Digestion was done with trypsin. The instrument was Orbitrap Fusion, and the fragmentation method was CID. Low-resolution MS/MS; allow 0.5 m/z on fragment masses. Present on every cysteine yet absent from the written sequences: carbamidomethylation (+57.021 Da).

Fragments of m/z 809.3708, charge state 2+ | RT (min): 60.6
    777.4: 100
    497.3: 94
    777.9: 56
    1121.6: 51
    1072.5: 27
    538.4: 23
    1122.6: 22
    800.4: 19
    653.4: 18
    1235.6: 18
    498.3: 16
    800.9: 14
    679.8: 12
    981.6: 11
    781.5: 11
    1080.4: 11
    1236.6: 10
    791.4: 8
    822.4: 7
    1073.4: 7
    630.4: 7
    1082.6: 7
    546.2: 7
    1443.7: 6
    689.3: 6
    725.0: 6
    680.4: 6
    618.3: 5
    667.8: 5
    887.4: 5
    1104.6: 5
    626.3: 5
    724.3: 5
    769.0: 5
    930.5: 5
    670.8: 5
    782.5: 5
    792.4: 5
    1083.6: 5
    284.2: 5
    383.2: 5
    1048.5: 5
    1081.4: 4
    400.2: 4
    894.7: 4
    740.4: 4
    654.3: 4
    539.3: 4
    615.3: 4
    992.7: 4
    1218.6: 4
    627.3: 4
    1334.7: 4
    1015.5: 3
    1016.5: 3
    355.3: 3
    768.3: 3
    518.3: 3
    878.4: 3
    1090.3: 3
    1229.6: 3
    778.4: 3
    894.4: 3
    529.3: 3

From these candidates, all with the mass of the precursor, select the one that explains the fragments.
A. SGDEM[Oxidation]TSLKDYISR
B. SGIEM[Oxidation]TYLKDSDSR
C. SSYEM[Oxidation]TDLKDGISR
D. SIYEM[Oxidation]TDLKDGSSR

A.

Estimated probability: 99%
What each peak is: b5-H2O (518.3), y4 (538.4), y4 isotope (539.3), y5 (653.4), y5 isotope (654.3), y11 2+ (679.8), b7 (724.3), y6 (781.5), y6 isotope (782.5), prec-H2O 2+ (800.4), y7 (894.7), y8 (981.6), b10 (1080.4), b10 isotope (1081.4), y9 (1082.6), y9 isotope (1083.6), y10 (1229.6), b13 (1443.7)